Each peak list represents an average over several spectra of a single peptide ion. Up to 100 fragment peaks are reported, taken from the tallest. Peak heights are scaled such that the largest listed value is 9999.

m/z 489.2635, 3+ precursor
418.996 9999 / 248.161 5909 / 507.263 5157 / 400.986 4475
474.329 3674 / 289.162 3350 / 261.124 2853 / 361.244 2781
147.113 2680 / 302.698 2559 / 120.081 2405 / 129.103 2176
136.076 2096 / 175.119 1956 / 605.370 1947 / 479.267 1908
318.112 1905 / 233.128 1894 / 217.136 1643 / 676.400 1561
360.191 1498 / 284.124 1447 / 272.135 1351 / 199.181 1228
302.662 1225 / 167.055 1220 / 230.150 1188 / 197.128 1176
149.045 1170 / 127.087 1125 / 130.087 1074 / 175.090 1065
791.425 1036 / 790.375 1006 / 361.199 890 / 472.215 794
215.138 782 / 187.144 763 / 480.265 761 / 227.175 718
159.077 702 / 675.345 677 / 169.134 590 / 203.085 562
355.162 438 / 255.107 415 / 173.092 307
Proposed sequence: VPYFPADAMLITK - 99%
Mods: none | Theoretical neutral mass: 1464.7687 Da | Bonds covered: 10 of 12
Identified fragments: [(120.08, "imm(F)"), (129.10, "y1-H2O"), (130.09, "y1-NH3"), (136.08, "imm(Y)"), (147.11, "y1"), (169.13, "a2"), (175.09, "int(AM-CO)"), (187.14, "int(IT-CO)"), (197.13, "b2"), (199.18, "int(LI-CO)"), (203.09, "int(AM)"), (215.14, "int(IT)"), (227.18, "int(LI)"), (230.15, "y2-H2O"), (233.13, "int(PY-CO)"), (248.16, "y2"), (261.12, "int(PY)"), (284.12, "int(PAD)"), (318.11, "int(DAM)"), (355.16, "int(PADA)"), (360.19, "b3"), (361.24, "y3"), (474.33, "y4"), (479.27, "a4"), (480.27, "y9++"), (507.26, "b4"), (605.37, "y5"), (675.35, "b6"), (676.40, "y6"), (790.38, "b7"), (791.43, "y7")]

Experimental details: The origin of the sample is Escherichia coli. Fragment ions were generated by HCD.